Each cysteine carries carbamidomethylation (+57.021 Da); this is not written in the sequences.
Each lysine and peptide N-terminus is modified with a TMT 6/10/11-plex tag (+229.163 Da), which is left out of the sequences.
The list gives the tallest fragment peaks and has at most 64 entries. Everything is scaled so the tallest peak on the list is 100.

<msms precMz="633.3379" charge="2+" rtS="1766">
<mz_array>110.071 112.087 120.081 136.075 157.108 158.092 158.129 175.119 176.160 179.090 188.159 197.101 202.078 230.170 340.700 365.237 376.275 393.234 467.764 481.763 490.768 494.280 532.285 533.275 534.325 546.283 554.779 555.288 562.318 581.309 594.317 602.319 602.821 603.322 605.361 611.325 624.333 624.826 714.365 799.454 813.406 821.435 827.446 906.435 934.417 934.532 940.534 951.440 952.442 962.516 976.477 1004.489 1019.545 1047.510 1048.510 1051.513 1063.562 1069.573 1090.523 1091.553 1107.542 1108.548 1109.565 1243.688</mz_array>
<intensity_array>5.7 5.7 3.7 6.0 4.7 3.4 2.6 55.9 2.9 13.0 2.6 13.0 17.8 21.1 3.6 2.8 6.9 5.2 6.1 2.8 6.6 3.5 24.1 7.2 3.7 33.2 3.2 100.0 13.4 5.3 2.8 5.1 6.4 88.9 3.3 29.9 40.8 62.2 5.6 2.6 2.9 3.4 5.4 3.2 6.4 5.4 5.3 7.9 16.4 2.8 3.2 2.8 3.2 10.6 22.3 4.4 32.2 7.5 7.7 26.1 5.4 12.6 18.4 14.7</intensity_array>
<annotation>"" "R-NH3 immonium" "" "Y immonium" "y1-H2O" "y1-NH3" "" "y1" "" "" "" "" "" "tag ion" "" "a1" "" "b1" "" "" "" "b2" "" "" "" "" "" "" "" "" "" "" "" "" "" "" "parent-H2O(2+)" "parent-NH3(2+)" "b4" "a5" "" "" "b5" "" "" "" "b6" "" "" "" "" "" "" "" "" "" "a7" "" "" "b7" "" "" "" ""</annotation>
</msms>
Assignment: YTYGILER + a sodium ion in place of a proton (+21.982 Da) (site open) (confidence 90%)

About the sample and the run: The biological material was derived from Chryseobacterium sp. P567. Sample conditions: strain: WX1; material: cells; time: 24 h; medium: doxycycline degradation medium. Digestion: trypsin. Instrument and fragmentation method: Orbitrap Exploris 480, HCD.